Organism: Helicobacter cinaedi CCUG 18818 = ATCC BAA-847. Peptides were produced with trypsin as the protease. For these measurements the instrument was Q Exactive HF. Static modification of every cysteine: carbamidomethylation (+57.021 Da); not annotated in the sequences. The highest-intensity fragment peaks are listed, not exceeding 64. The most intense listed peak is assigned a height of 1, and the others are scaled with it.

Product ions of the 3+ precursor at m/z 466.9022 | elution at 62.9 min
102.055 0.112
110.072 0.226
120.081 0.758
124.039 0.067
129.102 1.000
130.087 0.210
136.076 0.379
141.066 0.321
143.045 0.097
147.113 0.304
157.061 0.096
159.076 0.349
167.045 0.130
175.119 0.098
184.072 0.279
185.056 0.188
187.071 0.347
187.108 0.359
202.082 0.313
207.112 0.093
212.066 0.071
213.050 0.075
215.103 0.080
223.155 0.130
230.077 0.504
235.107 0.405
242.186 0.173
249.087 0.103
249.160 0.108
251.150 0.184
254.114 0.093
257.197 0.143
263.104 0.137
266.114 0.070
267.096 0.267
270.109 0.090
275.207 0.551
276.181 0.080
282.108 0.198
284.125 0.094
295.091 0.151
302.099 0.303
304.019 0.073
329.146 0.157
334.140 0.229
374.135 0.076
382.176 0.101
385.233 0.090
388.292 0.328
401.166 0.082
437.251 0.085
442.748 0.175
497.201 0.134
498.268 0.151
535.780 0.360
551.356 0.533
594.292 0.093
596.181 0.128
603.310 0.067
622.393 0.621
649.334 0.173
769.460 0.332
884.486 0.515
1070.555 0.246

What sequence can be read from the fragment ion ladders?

The precursor ion (m/z 466.9022, charge 3+) has a neutral mass of 1397.685 Da.

Take water plus a proton (19.018) as the start and read the y series from the C-terminus:
y1 147.113: +128.095 = K
y2 275.207: +128.094 = K
y3 388.292: +113.085 = L/I
y4 551.356: +163.064 = Y
y5 622.393: +71.037 = A
y6 769.460: +147.067 = F
y7 884.486: +115.026 = D
y? 1070.555: +186.069 = maybe W, or A + D, or E + G; order not shown
Last y ion to whole peptide (MH+): 328.14 = a stretch that the mass alone does not identify

In the b series, reading runs from the N-terminus and begins at a proton (1.007):
b2 230.077: +229.070 = maybe D + N; order not shown
b3 329.146: +99.069 = V

These steps get as far as [229.070]V[186.069]DFAYLKK, leaving the gaps open. L stands for leucine or isoleucine, which have the same mass.

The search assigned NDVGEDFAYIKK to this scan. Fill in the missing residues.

ND accounts for the 229.070 gap (calc. 229.070).
GE accounts for the 186.069 gap (calc. 186.064).
The peptide's calculated mass is 1397.683 Da.

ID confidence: 99%
Labelled peaks:
* 147.113 = y1
* 275.207 = y2
* 388.292 = y3
* 551.356 = y4
* 276.181 = y4++
* 622.393 = y5
* 769.460 = y6
* 385.233 = y6++
* 884.486 = y7
* 442.748 = y7++
* 1070.555 = y9
* 535.780 = y9++
* 230.077 = b2
* 329.146 = b3
* 129.102 = y1-H2O
* 130.087 = y1-NH3
* 257.197 = y2-H2O
* 498.268 = y8-H2O++
* 212.066 = b2-H2O
* 213.050 = b2-NH3
* 497.201 = b5-H2O
* 202.082 = a2
* 159.076 = int. GE-CO
* 187.071 = int. GE
* 187.108 = int. DV-CO
* 207.112 = int. AY-CO
* 215.103 = int. DV
* 235.107 = int. AY
* 242.186 = int. IK
* 263.104 = int. DF
* 302.099 = int. GED
* 334.140 = int. DFA
* 382.176 = int. FAY
* 401.166 = int. DVGE
* 102.055 = immonium E
* 120.081 = immonium F
* 136.076 = immonium Y